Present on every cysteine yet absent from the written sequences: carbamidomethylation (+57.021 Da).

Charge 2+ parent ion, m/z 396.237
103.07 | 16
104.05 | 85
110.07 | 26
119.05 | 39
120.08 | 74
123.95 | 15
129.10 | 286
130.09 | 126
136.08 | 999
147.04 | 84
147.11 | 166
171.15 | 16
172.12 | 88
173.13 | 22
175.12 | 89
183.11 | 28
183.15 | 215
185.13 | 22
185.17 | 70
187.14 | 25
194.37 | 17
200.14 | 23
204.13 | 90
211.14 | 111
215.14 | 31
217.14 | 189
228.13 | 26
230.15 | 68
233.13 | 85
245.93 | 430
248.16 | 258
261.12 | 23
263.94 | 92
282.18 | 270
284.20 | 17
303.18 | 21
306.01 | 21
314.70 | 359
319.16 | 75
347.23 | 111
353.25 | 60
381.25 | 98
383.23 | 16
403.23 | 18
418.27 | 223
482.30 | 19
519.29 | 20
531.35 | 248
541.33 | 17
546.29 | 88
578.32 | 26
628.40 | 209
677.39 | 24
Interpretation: YPLAVTK
Est. probability: 99%
Runners-up: none
PTMs: none; Molecular formula: C38H62N8O10; Theoretical neutral mass: 790.4589 Da; Order not shown by the fragments: none
Assigned peaks: 129.10 is y1-H2O; 130.09 is y1-NH3; 136.08 is immonium Y; 147.11 is y1; 183.15 is internal-PL-CO; 185.13 is internal-LA; 211.14 is internal-PL; 230.15 is y2-H2O; 233.13 is a2; 248.16 is y2; 261.12 is b2; 282.18 is internal-PLA; 284.20 is internal-LAV; 314.70 is y6^2; 347.23 is y3; 381.25 is internal-PLAV; 418.27 is y4; 482.30 is internal-PLAVT; 531.35 is y5; 628.40 is y6

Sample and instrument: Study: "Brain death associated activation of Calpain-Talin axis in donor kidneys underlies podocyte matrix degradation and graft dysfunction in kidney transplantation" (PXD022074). The sample material stems from Homo sapiens. Experimental condition: run type: fraction series; material: kidney cortex biopsy, pooled; fraction: gel slice 08. For digestion, trypsin was used. Spectra from Q Exactive HF.